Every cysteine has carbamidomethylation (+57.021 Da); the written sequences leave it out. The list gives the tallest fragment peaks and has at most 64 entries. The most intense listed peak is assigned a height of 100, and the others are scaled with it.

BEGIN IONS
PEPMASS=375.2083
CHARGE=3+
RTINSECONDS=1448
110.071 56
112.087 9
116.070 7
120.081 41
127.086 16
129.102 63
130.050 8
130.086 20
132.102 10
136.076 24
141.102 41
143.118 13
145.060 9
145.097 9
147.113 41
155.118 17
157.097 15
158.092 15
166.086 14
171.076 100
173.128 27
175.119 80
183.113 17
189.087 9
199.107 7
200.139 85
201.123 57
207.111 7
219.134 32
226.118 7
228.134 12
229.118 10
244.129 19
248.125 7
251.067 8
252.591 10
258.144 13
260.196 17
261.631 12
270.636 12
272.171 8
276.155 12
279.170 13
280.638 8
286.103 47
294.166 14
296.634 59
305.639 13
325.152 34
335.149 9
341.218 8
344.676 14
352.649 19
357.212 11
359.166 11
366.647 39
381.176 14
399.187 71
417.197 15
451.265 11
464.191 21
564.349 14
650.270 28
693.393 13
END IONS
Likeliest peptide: RHHELYLR 0.80; else anything else 0.20
Labelled peaks:
ion	m/z
y1 +R	175.119
y3 +YL	451.265
y4 +L	564.349
y5 +E	693.393
b2 +RH	294.166
b4(2+) +HE	280.638
y1-NH3	158.092
b2-H2O	276.155
b3-H2O(2+)	207.111
imm(H)	110.071
imm(R-NH3)	112.087
imm(Y)	136.076

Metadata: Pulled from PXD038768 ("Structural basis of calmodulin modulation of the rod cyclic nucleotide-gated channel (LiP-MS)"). The sample originates from Bos taurus. The sample: material: rod outer segment membranes. Digestion was done with trypsin. Acquired on Orbitrap Exploris 480 with HCD.